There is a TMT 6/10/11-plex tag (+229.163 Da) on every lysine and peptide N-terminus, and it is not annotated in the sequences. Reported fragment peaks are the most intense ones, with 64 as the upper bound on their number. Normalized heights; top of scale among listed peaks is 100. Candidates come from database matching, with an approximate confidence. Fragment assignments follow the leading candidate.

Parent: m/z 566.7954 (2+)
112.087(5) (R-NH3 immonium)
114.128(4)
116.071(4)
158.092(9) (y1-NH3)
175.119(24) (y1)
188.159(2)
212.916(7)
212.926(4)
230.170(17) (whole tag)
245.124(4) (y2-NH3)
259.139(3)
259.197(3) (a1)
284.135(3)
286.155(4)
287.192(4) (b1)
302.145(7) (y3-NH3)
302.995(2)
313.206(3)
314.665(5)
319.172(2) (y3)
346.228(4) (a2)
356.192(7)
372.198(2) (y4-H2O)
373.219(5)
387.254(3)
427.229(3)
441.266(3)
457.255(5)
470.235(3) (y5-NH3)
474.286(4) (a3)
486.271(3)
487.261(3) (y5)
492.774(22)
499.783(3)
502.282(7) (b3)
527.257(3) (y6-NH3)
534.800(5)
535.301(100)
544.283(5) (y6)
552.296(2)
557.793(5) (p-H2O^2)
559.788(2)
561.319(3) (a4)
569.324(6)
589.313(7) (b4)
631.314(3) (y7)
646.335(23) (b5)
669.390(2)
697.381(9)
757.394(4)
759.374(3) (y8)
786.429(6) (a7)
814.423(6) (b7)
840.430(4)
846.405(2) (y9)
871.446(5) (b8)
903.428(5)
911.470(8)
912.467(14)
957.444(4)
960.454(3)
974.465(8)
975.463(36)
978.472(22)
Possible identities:
  GSQSGPAGSR, 0.99
Elemental formula: C42[13C]4H78N15[15N]O17
Calculated mass: 1131.5835 Da
Error: -6.4 ppm
Measured neutral mass: 1131.576 Da
Residues the ladder does not order: P6-A7

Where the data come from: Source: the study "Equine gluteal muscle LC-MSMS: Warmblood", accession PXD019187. Species: Equus caballus. Sample details: strain: Warmblood; material: gluteus medius muscle; mixed groups: myofibrillar myopathy and control horses in one TMT10 set; extract: RIPA buffer protein extract, tryptic peptides. The sample was digested using trypsin. The instrument in this experiment was Q Exactive HF.